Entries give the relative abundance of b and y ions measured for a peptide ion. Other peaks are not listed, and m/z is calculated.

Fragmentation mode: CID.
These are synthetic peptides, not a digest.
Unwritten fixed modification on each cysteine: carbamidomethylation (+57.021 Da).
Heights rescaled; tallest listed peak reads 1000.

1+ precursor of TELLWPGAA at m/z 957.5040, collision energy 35
315.166:190(y4+) 344.182:60(b3+) 457.266:90(b4+) 501.246:210(y5+) 614.330:30(y6+)
643.345:1000(b5+) 727.414:30(y7+) 740.398:60(b6+) 797.419:40(b7+) 868.456:650(b8+)

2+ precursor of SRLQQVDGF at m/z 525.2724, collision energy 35
166.086:170(y1+) 223.108:290(y2+) 244.140:90(b2+) 338.135:370(y3+) 357.224:130(b3+)
414.222:80(b7++) 437.203:220(y4+) 442.733:230(b8++) 485.283:440(b4+) 565.262:230(y5+)
613.342:550(b5+) 693.320:40(y6+) 712.410:1000(b6+) 806.404:100(y7+) 827.437:550(b7+)
884.458:280(b8+)

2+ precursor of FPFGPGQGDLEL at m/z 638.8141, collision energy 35
245.128:250(b2+) 261.145:222(y2+) 374.229:56(y3+) 392.197:250(b3+) 449.218:111(b4+)
489.255:139(y4+) 546.277:278(y5+) 603.293:389(b6+) 674.336:83(y6+) 731.357:361(y7+)
788.373:111(b8+) 828.410:83(y8+) 885.431:250(y9+) 903.400:361(b9+) 1016.484:722(b10+)
1032.500:278(y10+) 1145.526:1000(b11+)

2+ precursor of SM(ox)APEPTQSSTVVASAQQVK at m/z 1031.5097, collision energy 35
306.112:20(b3+) 374.240:20(y3+) 502.298:30(y4+) 532.207:100(b5+) 573.336:60(y5+)
660.367:190(y6+) 730.308:40(b7+) 731.405:340(y7+) 765.910:210(y15++) 830.473:360(y8+)
858.366:70(b8+) 878.957:1000(y17++) 914.476:710(y18++) 929.541:90(y9+) 945.398:40(b9+)
987.994:20(y19++) 1117.621:130(y11+) 1133.478:20(b11+) 1204.653:230(y12+) 1232.546:110(b12+)
1331.615:110(b13+) 1332.712:170(y13+) 1402.652:80(b14+) 1433.759:10(y14+) 1489.684:30(b15+)
1530.812:420(y15+) 1560.721:20(b16+) 1659.855:10(y16+) 1688.780:10(b17+) 1756.908:50(y17+)
1816.838:10(b18+) 1827.945:10(y18+)

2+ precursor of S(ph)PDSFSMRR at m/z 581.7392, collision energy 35
392.200:400(y6++) 449.714:510(y7++) 498.240:1000(y8++) 549.293:40(y4+)